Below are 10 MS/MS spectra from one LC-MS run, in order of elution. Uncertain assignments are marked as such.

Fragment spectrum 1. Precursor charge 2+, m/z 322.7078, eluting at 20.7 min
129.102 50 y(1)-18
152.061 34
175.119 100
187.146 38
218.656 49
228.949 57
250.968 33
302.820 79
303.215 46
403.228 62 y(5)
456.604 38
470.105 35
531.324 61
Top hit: KLGAGAK, 60%

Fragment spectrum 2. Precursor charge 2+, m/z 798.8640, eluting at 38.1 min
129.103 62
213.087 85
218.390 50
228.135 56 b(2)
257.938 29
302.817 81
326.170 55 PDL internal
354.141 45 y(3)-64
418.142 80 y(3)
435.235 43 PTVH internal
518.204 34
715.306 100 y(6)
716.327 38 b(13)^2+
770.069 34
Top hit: VQPDLEAEPTVHDM(ox), 85%; VQPDLEAEPTVH(ox)DM, 5%
Positional isomers that this scan does not fully resolve.

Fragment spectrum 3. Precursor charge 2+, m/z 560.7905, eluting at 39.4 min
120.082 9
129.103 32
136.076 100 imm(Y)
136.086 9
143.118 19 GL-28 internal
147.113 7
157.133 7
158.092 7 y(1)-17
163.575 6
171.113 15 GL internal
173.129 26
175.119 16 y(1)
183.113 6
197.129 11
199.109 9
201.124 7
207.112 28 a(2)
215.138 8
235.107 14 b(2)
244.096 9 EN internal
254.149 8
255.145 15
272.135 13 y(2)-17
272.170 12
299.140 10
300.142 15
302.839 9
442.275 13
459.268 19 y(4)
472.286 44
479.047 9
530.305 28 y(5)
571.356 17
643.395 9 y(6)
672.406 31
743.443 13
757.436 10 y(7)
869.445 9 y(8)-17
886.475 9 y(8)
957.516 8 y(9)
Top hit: YAENLAGLNR, 99%

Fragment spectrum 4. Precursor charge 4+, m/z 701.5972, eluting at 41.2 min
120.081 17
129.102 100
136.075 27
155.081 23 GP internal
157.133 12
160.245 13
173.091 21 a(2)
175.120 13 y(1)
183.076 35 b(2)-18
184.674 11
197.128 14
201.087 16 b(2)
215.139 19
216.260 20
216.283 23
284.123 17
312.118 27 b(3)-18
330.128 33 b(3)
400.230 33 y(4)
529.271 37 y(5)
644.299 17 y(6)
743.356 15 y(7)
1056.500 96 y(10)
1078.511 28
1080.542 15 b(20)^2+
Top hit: EAEIPPERETVGPDVKPSEVDEPAGR, 90%

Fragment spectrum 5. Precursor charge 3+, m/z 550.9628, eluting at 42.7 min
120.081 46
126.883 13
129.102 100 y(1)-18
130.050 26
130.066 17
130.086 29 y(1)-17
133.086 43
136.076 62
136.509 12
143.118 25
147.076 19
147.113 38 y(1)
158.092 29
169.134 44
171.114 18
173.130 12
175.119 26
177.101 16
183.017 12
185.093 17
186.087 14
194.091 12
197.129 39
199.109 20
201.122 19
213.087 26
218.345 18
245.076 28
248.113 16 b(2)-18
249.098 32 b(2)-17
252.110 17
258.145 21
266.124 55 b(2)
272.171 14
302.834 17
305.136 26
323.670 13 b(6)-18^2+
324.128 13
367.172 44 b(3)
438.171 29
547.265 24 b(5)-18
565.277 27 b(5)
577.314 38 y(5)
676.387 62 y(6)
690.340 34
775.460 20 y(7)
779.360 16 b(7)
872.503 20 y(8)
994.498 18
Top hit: HQTPTVDPVVESTIK, 99%

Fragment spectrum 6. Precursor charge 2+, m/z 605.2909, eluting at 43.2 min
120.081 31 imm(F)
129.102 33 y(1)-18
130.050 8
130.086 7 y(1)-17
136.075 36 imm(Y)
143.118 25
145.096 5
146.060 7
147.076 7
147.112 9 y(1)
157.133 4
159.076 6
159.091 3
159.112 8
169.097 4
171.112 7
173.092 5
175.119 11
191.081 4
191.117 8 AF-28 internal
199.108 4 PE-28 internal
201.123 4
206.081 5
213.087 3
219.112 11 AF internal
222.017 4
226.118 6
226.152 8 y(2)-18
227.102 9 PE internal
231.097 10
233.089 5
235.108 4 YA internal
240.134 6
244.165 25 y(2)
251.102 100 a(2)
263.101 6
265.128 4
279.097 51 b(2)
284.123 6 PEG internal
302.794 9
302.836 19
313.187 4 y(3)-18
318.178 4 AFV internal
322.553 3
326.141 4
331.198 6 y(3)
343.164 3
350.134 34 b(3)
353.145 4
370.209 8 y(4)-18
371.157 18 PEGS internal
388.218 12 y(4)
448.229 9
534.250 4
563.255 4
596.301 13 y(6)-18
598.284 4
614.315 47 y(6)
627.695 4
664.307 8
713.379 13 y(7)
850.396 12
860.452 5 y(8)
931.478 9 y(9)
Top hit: DYAFVPEGSPK, 99%

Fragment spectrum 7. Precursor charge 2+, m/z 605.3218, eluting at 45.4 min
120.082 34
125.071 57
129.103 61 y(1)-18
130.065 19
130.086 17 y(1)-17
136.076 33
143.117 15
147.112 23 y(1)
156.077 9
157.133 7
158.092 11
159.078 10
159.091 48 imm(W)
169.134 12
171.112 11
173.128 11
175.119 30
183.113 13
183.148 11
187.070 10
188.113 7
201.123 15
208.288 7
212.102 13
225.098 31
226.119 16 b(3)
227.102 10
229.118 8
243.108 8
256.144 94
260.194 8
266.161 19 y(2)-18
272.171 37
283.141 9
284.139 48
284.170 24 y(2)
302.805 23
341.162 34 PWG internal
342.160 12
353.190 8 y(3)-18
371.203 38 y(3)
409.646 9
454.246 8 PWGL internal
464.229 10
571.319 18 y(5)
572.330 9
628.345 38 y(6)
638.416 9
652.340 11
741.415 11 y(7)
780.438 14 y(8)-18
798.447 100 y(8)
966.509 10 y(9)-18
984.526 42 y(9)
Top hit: GAPWGLGSISHK, 99%

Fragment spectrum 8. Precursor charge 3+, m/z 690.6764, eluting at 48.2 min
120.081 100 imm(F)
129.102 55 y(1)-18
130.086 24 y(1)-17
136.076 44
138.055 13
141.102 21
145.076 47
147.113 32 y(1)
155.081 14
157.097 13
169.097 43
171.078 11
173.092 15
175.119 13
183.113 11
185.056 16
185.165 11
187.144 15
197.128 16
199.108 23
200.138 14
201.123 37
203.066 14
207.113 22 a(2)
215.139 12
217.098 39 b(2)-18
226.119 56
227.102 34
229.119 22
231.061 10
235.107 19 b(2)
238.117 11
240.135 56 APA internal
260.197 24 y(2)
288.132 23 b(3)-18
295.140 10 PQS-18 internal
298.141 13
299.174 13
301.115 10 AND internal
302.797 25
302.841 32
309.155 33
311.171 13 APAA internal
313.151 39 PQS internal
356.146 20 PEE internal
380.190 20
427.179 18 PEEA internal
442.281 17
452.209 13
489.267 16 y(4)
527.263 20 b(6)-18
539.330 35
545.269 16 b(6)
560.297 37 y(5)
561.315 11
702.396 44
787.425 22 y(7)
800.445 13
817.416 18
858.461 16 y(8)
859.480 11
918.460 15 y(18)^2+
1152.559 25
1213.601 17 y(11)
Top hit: FSAPAAPQSPEEANLANDLK, 90%

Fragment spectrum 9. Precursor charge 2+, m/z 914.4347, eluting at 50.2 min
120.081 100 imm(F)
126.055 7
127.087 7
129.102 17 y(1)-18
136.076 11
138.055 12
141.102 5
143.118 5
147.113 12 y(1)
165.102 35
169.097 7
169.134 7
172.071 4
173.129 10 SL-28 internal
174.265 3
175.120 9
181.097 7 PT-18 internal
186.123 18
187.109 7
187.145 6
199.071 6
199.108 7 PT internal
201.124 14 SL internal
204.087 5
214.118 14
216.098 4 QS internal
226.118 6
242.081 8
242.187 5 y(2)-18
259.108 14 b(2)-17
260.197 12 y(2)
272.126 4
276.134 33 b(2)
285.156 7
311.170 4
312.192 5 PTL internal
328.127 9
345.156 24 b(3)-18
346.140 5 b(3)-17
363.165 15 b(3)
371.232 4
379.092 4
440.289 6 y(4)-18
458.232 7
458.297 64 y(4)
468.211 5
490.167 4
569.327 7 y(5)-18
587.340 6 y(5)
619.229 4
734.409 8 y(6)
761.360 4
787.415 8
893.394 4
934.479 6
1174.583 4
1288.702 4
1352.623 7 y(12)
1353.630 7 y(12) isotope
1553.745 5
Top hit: FQSLSSEDAEFEPTLK, 99%

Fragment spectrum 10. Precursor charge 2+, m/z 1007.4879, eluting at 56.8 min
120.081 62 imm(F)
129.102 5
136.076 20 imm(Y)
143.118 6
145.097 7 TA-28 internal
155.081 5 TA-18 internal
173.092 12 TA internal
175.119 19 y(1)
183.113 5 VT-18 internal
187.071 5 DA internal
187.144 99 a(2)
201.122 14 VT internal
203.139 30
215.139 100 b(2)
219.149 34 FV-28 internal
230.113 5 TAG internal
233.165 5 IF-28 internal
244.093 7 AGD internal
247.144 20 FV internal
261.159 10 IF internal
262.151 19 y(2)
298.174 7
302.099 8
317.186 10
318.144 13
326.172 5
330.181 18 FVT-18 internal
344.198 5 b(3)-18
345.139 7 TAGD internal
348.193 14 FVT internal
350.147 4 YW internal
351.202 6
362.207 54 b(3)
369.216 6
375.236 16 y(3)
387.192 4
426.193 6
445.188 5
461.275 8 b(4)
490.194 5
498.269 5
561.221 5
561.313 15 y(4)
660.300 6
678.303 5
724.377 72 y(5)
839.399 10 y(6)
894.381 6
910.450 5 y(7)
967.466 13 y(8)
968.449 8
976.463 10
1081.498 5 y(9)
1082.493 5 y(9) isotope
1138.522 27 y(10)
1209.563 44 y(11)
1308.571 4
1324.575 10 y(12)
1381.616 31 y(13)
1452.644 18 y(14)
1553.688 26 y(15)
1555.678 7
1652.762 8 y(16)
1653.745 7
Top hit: TIFVTAGDAGNGADYWISR, 99%

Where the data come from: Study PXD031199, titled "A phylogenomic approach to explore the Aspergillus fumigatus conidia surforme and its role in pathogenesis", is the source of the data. Conditions of this sample: material: conidial surface peptides (trypsin shaving); medium: potato dextrose agar. The peptides come from proteins digested with trypsin. Instrument of acquisition: Q Exactive HF.